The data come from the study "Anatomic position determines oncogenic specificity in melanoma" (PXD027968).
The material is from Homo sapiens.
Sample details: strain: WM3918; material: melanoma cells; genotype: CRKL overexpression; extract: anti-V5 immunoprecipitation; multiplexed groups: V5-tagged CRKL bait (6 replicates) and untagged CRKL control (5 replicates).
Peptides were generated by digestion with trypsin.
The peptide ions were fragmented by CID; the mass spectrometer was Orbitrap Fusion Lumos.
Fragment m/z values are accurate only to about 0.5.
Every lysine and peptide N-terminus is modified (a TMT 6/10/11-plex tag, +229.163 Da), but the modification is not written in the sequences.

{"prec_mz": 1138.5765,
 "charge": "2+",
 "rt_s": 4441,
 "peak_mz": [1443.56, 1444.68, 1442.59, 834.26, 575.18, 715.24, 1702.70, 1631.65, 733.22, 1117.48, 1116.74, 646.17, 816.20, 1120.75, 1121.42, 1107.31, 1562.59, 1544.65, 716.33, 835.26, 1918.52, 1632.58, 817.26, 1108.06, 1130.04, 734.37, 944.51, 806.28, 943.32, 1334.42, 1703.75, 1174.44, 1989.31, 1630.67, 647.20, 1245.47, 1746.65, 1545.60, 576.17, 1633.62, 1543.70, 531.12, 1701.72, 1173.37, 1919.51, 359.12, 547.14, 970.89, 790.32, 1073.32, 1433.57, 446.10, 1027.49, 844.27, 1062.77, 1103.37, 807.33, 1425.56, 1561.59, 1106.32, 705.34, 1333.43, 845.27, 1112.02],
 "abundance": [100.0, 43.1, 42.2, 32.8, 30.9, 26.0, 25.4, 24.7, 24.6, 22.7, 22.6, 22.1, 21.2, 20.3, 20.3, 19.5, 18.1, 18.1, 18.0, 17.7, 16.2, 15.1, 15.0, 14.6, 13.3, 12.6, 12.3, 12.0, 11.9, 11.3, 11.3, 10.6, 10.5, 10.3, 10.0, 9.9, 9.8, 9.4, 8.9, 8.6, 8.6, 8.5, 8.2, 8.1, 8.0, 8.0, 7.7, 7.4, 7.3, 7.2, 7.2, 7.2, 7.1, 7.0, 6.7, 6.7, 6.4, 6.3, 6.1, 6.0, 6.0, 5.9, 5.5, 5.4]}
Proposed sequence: ESEASTPTATEVEALGGELR, 99%
Mods: only the fixed ones; Calculated mass: 2275.1382 Da; Precursor error: +0.1 ppm; Matched intensity: 39%; Bonds covered: 11 of 19; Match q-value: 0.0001; Source protein: FERM domain-containing protein 5 (FRMD5, Q7Z6J6); Neutral mass: 2275.138 Da; Stretches of unproven order: P7-A9, T10-E11, A14-L15, G16-R20
Peak labels: 359.12 b1, 446.10 b2, 531.12 y5, 547.14 a3, 575.18 b3, 576.17 b3 M+1, 646.17 b4, 647.20 b4 M+1, 705.34 a5, 715.24 y7 or b5-H2O, 733.22 b5, 734.37 b5 M+1, 806.28 a6, 816.20 b6-H2O, 834.26 b6, 835.26 b6 M+1, 844.27 y8, 943.32 y9, 1103.37 b9, 1173.37 y11, 1333.43 b11, 1425.56 y14-NH3, 1442.59 y14, 1543.70 y15, 1561.59 b13, 1630.67 y16, 1701.72 y17